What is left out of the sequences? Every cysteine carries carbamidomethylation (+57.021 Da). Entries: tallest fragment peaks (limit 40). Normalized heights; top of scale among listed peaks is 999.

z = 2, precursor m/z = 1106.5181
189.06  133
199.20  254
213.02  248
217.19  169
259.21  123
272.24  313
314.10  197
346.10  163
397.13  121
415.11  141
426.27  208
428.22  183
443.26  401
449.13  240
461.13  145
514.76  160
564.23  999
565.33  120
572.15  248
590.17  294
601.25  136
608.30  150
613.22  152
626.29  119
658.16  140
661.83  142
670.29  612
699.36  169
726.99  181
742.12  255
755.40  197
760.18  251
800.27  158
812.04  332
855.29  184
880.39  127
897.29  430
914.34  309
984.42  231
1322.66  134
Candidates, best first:
1. EDSEELGLPDVNPTCQRPR (99%)
Mods: only the fixed ones; Bond coverage: 10 of 18; Observed mass: 2211.022 Da
What each peak is: 272.24 y2 +PR, 428.22 y3 +R, 914.34 y7, 564.23 y9^2 +VN, 670.29 y11^2 +PD, 726.99 y12^2 +L, 755.40 y13^2 +G, 812.04 y14^2 +L, 984.42 y17^2 +SEE, 461.13 b4, 590.17 b5 +E, 760.18 b7 +LG, 699.36 y5-17, 800.27 y6-17, 897.29 y7-17, 1322.66 y11-17, 314.10 b3-18, 443.26 b4-18, 572.15 b5-18, 742.12 b7-18, 855.29 b8-18, 217.19 a2

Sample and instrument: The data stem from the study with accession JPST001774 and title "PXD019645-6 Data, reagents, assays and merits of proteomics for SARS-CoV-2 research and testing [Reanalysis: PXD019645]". Enzymatic digestion was performed using trypsin. The mass spectrometer was Orbitrap Fusion Lumos. The fragment scans are low resolution (about ±0.5 m/z).